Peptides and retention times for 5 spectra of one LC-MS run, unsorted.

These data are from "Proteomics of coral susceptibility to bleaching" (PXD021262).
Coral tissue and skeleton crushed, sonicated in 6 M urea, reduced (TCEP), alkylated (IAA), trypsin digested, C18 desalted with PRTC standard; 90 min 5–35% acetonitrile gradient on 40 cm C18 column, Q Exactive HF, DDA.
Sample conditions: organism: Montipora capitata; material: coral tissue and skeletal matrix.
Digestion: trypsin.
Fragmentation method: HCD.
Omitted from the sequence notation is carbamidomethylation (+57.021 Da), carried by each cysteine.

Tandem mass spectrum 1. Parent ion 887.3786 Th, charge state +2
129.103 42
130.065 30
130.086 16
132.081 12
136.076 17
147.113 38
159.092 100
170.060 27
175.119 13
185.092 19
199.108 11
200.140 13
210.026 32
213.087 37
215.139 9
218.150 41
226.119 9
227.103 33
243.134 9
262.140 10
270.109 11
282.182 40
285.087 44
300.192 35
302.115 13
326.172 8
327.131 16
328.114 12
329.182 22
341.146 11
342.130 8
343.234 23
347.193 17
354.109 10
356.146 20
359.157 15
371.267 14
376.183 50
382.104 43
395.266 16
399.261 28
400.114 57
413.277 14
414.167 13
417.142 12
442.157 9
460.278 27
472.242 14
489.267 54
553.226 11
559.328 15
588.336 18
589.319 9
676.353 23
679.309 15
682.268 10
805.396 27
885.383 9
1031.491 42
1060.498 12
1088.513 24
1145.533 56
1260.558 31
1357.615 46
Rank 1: WDDPDGGPEESELEAK
Certainty: very strong
Identified fragments: 147.11: y1 +K, 218.15: y2 +A, 347.19: y3 +E, 460.28: y4 +L, 589.32: y5 +E, 676.35: y6 +S, 805.40: y7 +E, 1031.49: y9 +PE, 1088.51: y10 +G, 1145.53: y11 +G, 1260.56: y12 +D, 1357.62: y13 +P, 679.31: y13++, 302.12: b2 +WD, 417.14: b3 +D, 129.10: y1-H2O, 130.09: y1-NH3, 200.14: y2-H2O, 329.18: y3-H2O, 270.11: int PDG, 327.13: int PDGG, 328.11: int DDP, 341.15: int GGPE, 356.15: int PEE, 553.23: int PDGGPE, 159.09: W immonium
RT (min): 63.5

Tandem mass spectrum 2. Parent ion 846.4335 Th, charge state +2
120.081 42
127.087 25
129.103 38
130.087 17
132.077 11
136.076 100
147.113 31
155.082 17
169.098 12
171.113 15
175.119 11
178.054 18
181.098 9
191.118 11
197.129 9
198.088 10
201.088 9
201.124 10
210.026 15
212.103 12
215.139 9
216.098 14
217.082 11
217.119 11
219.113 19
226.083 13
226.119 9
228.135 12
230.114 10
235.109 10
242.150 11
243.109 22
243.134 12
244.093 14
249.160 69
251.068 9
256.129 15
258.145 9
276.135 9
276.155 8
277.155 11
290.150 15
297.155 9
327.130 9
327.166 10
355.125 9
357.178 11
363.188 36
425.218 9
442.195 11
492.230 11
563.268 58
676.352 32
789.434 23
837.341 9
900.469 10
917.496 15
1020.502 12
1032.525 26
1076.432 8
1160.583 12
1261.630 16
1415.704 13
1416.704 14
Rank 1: YLGPTQDQLIAESEK
Certainty: very strong
Identified fragments: 147.11: y1 +K, 276.16: y2 +E, 363.19: y3 +S, 492.23: y4 +E, 563.27: y5 +A, 676.35: y6 +I, 789.43: y7 +L, 917.50: y8 +Q, 1032.53: y9 +D, 1160.58: y10 +Q, 1261.63: y11 +T, 1415.70: y13 +GP, 277.16: b2 +YL, 1416.70: b13, 129.10: y1-H2O, 130.09: y1-NH3, 258.15: y2-H2O, 900.47: y8-NH3, 249.16: a2, 127.09: int GP-CO, 155.08: int GP, 171.11: int LG, 201.09: int AE, 212.10: int TQ-H2O, 216.10: int QD-CO, 217.08: int ES, 230.11: int TQ, 242.15: int QL, 244.09: int QD, 256.13: int GPT, 327.17: int PTQ, 357.18: int DQL, 442.20: int PTQD, 136.08: Y immonium
RT (min): 71.7

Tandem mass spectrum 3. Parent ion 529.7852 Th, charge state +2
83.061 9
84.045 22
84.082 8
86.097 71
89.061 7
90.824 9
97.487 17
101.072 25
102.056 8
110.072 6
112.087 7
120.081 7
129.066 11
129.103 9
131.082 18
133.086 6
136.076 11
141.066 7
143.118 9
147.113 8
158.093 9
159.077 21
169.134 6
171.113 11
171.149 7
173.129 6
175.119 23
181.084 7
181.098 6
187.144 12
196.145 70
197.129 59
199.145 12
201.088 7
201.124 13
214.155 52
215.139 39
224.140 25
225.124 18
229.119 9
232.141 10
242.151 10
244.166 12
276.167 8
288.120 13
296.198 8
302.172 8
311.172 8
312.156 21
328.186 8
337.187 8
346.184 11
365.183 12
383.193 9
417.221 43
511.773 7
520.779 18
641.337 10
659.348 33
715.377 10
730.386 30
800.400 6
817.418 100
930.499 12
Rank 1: QLSAELANGR
Certainty: very strong
Identified fragments: 175.12: y1 +R, 232.14: y2 +G, 346.18: y3 +N, 417.22: y4 +A, 659.35: y6 +EL, 730.39: y7 +A, 817.42: y8 +S, 930.50: y9 +L, 242.15: b2 +QL, 158.09: y1-NH3, 641.34: y6-H2O, 224.14: b2-H2O, 225.12: b2-NH3, 311.17: b3-H2O, 312.16: b3-NH3, 383.19: b4-NH3, 101.07: a1, 214.16: a2, 520.78: prec-H2O++, 131.08: int SA-CO, 141.07: int SA-H2O, 159.08: int SA, 173.13: int LS-CO, 201.09: int AE, 201.12: int LS, 288.12: int SAE, 84.05: E-H2O immonium, 86.10: L/I immonium, 102.06: E immonium, 112.09: R-NH3 immonium
RT (min): 52.1

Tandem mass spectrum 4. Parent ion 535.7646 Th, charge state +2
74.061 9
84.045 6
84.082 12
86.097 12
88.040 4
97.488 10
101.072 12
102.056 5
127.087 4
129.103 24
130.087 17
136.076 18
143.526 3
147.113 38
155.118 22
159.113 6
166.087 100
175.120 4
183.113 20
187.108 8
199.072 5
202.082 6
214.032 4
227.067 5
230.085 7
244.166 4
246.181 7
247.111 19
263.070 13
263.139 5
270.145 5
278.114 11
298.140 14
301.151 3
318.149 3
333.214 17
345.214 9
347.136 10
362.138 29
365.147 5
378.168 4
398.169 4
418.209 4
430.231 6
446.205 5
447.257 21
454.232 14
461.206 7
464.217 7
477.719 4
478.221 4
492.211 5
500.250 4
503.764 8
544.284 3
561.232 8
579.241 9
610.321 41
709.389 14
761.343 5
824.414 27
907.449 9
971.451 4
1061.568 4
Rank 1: VM[Oxidation]DVYNSVK
Certainty: very strong
Identified fragments: 147.11: y1 +K, 246.18: y2 +V, 333.21: y3 +S, 447.26: y4 +N, 610.32: y5 +Y, 709.39: y6 +V, 824.41: y7 +D, 971.45: y8 +M[Oxidation], 247.11: b2 +VM[Oxidation], 362.14: b3 +D, 461.21: b4 +V, 129.10: y1-H2O, 130.09: y1-NH3, 430.23: y4-NH3, 907.45: y8-CH4SO, 477.72: y8-NH3++, 183.11: b2-CH4SO, 298.14: b3-CH4SO, 761.34: b7-CH4SO, 503.76: prec-CH4SO++, 301.15: int NSV, 347.14: int YNS-H2O, 365.15: int YNS, 378.17: int DVY, 464.22: int VYNS, 492.21: int DVYN, 84.08: K-NH3 immonium, 88.04: D immonium, 136.08: Y immonium, 478.22: y8-NH3++ isotope
RT (min): 47.7

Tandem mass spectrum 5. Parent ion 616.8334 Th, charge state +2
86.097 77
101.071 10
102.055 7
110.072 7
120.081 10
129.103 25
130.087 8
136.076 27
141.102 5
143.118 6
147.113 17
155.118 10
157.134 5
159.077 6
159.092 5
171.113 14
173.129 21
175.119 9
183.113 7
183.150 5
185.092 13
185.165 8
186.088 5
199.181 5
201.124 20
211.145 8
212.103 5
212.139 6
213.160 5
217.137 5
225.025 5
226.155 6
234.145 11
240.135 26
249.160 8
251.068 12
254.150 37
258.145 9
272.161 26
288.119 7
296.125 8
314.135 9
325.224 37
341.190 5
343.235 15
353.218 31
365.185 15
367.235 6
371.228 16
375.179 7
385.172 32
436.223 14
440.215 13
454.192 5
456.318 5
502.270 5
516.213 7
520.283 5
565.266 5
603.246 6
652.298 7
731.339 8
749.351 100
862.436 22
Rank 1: LGTVIPSEAMSK
Certainty: very strong
Identified fragments: 147.11: y1 +K, 234.15: y2 +S, 365.19: y3 +M, 436.22: y4 +A, 565.27: y5 +E, 652.30: y6 +S, 749.35: y7 +P, 375.18: y7++, 862.44: y8 +I, 171.11: b2 +LG, 272.16: b3 +T, 371.23: b4 +V, 129.10: y1-H2O, 130.09: y1-NH3, 731.34: y7-H2O, 254.15: b3-H2O, 353.22: b4-H2O, 143.12: a2, 343.24: a4, 159.08: int GT, 173.13: int TV-CO, 183.11: int TV-H2O, 183.15: int IP-CO, 185.09: int PS, 185.17: int VI-CO, 201.12: int TV, 211.15: int IP, 213.16: int VI, 240.14: int GTV-H2O, 258.15: int GTV, 288.12: int SEA, 296.13: int PSE-H2O, 314.14: int PSE, 385.17: int PSEA, 516.21: int PSEAM, 603.25: int PSEAMS, 86.10: L/I immonium, 102.06: E immonium
RT (min): 65.2